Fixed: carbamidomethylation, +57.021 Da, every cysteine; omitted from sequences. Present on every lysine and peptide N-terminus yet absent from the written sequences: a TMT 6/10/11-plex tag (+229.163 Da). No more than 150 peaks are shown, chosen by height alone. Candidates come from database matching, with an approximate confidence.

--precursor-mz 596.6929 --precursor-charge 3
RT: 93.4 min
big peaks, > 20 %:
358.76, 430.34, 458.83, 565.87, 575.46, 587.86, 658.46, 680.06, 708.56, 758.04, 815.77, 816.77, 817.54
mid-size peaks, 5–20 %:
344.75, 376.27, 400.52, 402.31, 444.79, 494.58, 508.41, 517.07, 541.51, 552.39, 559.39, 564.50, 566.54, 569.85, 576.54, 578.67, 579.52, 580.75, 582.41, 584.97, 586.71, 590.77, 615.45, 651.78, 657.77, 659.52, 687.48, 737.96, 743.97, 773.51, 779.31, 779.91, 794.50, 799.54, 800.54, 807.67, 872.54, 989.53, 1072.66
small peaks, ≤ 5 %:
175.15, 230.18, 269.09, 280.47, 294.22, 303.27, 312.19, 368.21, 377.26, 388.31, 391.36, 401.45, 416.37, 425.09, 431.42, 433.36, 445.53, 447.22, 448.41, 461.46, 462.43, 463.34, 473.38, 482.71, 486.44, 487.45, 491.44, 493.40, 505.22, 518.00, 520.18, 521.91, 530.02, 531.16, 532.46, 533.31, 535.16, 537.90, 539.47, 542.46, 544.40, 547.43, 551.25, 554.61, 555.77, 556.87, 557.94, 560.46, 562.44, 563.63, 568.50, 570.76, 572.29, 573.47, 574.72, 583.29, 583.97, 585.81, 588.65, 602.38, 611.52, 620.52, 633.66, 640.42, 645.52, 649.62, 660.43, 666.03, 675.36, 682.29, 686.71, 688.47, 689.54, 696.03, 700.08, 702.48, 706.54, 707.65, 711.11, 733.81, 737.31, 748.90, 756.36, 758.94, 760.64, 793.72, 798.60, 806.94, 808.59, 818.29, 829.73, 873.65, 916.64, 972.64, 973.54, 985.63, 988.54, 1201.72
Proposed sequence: KESIVDVEGVVR 0.99
Calculated monoisotopic mass: 1787.0558 Da
Error: +0.6 ppm
Share of listed intensity explained: 42%
Cleavages seen: 11 of 11
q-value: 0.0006
Source protein: Aspartate--tRNA ligase, cytoplasmic (DARS1, P14868)
Position in protein: 110-121
Protein's organism: Homo sapiens
Order taken from the database: none
Fragment matches: y1 175.15; y4 430.34; y5 559.39; y6 658.46; y7 773.51; y8 872.54; y9 985.63; y10 1072.66; y11 1201.72; b2++ 358.76; b3++ 402.31; b4 916.64; b4++ 458.83; b5++ 508.41; b6++ 565.87; b7++ 615.45; b8++ 680.06; b9++ 708.56; b10++ 758.04; b11++ 807.67; parent-H2O+++ 590.77; y4 isotope 431.42; y6 isotope 659.52; y8 isotope 873.65

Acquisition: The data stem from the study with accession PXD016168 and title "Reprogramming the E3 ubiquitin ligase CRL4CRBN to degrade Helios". Species sampled: Homo sapiens. Sample conditions: run type: fraction series; strain: Jurkat; material: cells; health: T-cell acute lymphoblastic leukemia cell line; time: 4 hours; tmt channels: vehicle (DMSO) x3, ALV1 1 µM, ALV2 1 µM; fraction: 20. Proteins were proteolysed with trypsin. The instrument was Orbitrap Fusion Lumos, and the fragmentation method was CID. Fragments were measured at unit resolution, so match them within 0.5 m/z.